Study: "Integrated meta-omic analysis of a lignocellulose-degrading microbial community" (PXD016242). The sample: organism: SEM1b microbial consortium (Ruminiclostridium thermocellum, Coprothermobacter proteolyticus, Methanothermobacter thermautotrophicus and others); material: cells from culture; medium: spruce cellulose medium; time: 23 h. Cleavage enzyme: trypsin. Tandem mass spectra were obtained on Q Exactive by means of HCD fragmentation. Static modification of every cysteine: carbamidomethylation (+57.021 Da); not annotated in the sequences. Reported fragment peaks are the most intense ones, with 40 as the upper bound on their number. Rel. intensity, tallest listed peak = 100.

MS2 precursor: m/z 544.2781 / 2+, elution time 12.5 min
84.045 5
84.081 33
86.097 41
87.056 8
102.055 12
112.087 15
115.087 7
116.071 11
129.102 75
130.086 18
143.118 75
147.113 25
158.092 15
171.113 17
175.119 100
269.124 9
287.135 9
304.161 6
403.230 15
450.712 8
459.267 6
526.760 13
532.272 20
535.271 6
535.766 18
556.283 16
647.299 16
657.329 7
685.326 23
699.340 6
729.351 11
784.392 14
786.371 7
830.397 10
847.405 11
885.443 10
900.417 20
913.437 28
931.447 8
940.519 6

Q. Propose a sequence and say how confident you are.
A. GINRDQ(+0.98)VER
Est. probability: 99%
Other candidates: -

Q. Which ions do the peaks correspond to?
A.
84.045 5 imm(E-H2O)
84.081 33 none
86.097 41 imm(L/I)
87.056 8 imm(N)
102.055 12 imm(E)
112.087 15 imm(R-NH3)
115.087 7 none
116.071 11 none
129.102 75 none
130.086 18 none
143.118 75 a2
147.113 25 none
158.092 15 y1-NH3
171.113 17 b2
175.119 100 y1
269.124 9 none
287.135 9 y2-NH3
304.161 6 y2
403.230 15 y3
450.712 8 y7-NH3 2+
459.267 6 none
526.760 13 none
532.272 20 y4
535.271 6 prec-H2O 2+
535.766 18 prec-NH3 2+
556.283 16 b5
647.299 16 y5
657.329 7 a6
685.326 23 b6
699.340 6 none
729.351 11 none
784.392 14 b7
786.371 7 y6-NH3
830.397 10 none
847.405 11 none
885.443 10 a8
900.417 20 y7-NH3
913.437 28 b8
931.447 8 none
940.519 6 none

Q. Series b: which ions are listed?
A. b2, b5, b6, b7 and b8.

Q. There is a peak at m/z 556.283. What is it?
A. The annotation at m/z 556.283 is b5, which stands for the first 5 residues (GINRD), charge 1+.